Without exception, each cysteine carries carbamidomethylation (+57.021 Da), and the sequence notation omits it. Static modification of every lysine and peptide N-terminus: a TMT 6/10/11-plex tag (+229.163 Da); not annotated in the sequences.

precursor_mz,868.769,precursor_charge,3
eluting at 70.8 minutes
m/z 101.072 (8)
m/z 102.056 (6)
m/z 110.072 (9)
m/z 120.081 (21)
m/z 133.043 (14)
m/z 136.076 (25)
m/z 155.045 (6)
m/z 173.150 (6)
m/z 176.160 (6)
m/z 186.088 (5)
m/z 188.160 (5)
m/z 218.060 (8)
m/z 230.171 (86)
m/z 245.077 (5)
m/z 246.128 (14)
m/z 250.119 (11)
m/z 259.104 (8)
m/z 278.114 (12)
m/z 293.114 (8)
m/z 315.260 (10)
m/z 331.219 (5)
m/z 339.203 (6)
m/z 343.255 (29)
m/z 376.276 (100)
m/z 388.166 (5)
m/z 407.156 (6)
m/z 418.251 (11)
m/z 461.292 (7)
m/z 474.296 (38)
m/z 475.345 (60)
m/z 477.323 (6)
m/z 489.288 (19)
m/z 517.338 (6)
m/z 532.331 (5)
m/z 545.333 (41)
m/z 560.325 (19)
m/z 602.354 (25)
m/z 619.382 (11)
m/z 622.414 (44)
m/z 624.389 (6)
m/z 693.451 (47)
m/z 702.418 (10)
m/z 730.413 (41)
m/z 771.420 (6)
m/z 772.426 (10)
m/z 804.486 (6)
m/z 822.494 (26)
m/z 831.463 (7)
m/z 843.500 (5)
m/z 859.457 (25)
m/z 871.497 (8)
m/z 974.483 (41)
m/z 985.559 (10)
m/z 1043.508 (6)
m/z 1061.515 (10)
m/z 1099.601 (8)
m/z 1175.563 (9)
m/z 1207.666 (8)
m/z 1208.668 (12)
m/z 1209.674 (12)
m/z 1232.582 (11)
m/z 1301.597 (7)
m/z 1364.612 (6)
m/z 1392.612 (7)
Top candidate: LMAGQEDSNGCINYEAFVK
Confidence in the match: 99%
Modified residues: only the fixed ones
Chemical formula: C107[13C]8H180N26[15N]2O36S2
Intensity explained: 80%
Bond coverage: 18 of 18
Protein: Myosin light chain 3 (Myl3, P09542)
Protein positions: 181-199
Species: Mus musculus
Order not shown by the fragments: none
Peak assignments:
mz,ion
376.28,y1
230.17,whole tag
475.35,y2
693.45,y4
622.41,y3
974.48,b7
730.41,b5
545.33,b3
474.30,b2
343.26,b1
822.49,y5
136.08,imm Y
859.46,b6
602.35,b4
120.08,imm F
133.04,imm C(cam)
278.11,internal NY
1232.58,b10
250.12,internal NY-CO
315.26,a1
702.42,a5
1061.52,b8
985.56,y6
1175.56,b9
293.11,internal YE
1099.60,y7
259.10,internal SNG
101.07,imm Q
218.06,internal GC
1392.61,b11
831.46,a6
407.16,internal NYE
102.06,imm E
517.34,a3
1364.61,a11
804.49,y5-H2O
1043.51,b8-H2O
186.09,internal GQ
388.17,internal CIN
245.08,internal ED

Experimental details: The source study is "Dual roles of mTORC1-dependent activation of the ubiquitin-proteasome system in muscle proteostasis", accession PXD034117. Taxon: Mus musculus. Experimental condition: material: skeletal muscle. Peptides were produced with trypsin as the protease. The experiment used Q Exactive HF as its mass spectrometer.